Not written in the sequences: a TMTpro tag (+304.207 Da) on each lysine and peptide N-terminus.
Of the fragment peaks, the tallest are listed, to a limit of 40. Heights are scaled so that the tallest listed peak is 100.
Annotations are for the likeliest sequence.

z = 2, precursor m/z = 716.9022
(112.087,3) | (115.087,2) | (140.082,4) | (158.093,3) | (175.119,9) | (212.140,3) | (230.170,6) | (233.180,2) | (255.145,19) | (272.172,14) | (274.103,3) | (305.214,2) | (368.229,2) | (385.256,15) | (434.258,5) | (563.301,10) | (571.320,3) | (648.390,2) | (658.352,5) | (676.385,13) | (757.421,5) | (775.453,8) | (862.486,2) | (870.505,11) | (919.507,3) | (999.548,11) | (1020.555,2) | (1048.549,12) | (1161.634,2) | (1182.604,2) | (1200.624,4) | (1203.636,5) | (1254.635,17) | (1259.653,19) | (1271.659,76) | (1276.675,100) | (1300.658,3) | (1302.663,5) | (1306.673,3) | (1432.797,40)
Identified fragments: immonium R-NH3 (112.087), y1-NH3 (158.093), y1 (175.119), y2-NH3 (255.145), y2 (272.172), SGE internal (274.103), whole tag (305.214), y3-NH3 (368.229), y3 (385.256), b1 (434.258), b2 (563.301), y5 (571.320), a3 (648.390), y6 (658.352), b3 (676.385), y7 (757.421), b4 (775.453), b5 (862.486), y8 (870.505), b6 (919.507), y9 (999.548), a7 (1020.555), b7 (1048.549), b8 (1161.634), parent (1432.797)
Ranked matches:
#1 EELVSGELPR, confident
PTMs: only the fixed ones
Precursor error: +0.3 ppm
Intensity explained: 45%
Bonds covered: 9 of 9
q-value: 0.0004
Observed mass: 1431.790 Da
Residues whose order the peaks leave open: none

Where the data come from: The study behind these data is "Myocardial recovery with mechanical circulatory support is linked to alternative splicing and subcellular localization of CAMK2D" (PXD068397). The sample originates from Homo sapiens. Enzyme used for proteolysis: trypsin. Mass spectrometer: Q Exactive HF-X. Multiply charged fragments may be listed at their singly charged m/z, since the data were charge-deconvoluted.